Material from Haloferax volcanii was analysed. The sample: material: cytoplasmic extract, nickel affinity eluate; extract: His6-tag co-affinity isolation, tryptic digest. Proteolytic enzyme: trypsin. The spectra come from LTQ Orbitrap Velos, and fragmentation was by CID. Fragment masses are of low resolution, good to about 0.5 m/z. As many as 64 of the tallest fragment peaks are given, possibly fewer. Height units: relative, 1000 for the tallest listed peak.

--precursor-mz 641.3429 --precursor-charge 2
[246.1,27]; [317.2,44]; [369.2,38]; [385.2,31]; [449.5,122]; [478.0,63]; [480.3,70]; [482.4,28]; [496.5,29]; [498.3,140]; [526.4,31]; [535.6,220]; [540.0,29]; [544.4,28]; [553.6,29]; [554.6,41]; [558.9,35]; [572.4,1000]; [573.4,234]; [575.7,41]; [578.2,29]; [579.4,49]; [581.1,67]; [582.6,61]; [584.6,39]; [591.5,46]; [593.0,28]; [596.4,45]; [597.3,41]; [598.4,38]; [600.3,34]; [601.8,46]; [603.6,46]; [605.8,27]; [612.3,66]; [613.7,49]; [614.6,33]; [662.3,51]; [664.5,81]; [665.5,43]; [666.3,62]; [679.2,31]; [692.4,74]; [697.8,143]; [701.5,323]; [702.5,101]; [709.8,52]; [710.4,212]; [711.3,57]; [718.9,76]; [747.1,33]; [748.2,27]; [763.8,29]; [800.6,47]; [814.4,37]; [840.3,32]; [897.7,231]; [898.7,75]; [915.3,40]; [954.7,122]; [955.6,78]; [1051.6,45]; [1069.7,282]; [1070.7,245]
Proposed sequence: IVDGPVEPGTAAR
Certainty: firm, 99%
Molecular formula: C55H92N16O19
Monoisotopic mass: 1280.6725 Da
Precursor error: -0.9 ppm
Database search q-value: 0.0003
Peak identities: 317.2 (y3+) | 449.5 (y9++) | 482.4 (b5+) | 535.6 (y11++) | 572.4 (y6+) | 573.4 (y6+ iso1) | 692.4 (b7-H2O+) | 701.5 (y7+) | 702.5 (y7+ iso1) | 710.4 (b7+) | 711.3 (b7+ iso1) | 800.6 (y8+) | 897.7 (y9+) | 898.7 (y9+ iso1) | 954.7 (y10+) | 955.6 (y10+ iso1) | 1051.6 (y11-H2O+) | 1069.7 (y11+)